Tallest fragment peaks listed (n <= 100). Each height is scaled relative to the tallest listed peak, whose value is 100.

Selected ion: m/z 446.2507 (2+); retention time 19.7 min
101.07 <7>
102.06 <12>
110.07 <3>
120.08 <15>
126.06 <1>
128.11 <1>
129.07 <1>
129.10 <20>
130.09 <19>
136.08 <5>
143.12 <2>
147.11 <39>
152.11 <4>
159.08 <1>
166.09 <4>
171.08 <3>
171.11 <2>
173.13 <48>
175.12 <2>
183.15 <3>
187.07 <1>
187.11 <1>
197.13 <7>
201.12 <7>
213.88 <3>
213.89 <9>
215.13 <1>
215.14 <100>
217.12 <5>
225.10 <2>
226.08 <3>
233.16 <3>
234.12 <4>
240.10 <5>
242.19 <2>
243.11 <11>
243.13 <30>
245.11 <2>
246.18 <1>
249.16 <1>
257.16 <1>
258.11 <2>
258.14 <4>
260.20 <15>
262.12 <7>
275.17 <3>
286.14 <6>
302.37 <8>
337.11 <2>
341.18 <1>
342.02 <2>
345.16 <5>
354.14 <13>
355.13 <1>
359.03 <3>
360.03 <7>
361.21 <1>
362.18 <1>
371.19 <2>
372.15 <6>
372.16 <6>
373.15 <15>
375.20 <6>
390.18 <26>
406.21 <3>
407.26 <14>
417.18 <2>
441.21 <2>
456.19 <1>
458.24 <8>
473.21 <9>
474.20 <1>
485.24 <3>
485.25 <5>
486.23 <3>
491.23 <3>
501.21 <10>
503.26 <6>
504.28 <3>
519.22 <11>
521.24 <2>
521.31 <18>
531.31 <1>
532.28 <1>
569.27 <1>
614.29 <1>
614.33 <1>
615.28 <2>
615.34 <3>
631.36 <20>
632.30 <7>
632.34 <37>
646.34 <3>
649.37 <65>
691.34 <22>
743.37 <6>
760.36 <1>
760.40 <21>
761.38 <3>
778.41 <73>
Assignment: LEQNFIK
Match probability: 0.99
Modified residues: none; Chemical formula: C41H66N10O12; Calculated monoisotopic mass: 890.4862 Da; Explained intensity: 67%; Cleavages seen: 6 of 6; Order not shown by the fragments: none
Identified fragments: 101.07 = Q immonium, 102.06 = E immonium, 120.08 = F immonium, 129.10 = y1-H2O, 130.09 = y1-NH3, 147.11 = y1, 215.14 = a2, 234.12 = internal-NF-CO, 240.10 = internal-EQ-H2O, 242.19 = y2-H2O, 243.11 = internal-QN, 243.13 = b2, 258.11 = internal-EQ, 260.20 = y2, 262.12 = internal-NF, 354.14 = internal-EQN-H2O, 371.19 = b3, 372.15 = internal-EQN, 375.20 = internal-NFI, 390.18 = internal-QNF, 407.26 = y3, 485.24 = b4, 503.26 = internal-QNFI, 504.28 = y4-NH3, 519.22 = internal-EQNF, 521.31 = y4, 614.29 = b5-H2O, 615.28 = b5-NH3, 632.30 = b5, 632.34 = y5-NH3, 649.37 = y5, 760.40 = y6-H2O, 761.38 = y6-NH3, 778.41 = y6

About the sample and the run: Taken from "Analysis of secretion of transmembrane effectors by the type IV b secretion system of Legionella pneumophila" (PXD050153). The sample was obtained from Legionella pneumophila. The digest was prepared with trypsin. The peptide ions were fragmented by HCD; the mass spectrometer was Q Exactive.